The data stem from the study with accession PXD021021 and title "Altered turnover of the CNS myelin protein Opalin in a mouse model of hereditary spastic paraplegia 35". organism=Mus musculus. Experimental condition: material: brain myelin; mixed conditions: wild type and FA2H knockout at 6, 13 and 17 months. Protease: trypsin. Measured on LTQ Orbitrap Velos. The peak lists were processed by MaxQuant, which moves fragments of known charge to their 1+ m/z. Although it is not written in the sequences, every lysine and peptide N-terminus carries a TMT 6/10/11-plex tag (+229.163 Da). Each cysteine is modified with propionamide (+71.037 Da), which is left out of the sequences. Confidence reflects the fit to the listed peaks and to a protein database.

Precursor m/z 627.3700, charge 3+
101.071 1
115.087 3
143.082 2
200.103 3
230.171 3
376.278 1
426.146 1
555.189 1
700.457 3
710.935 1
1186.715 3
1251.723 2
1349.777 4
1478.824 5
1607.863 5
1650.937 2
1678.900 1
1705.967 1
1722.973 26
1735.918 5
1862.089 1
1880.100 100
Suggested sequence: TESSEALKAEK
Estimated confidence: about even
Peak annotations: 376.278 (y1); 710.935 (y9²⁺); 1880.100 (prec); 230.171 (tag ion)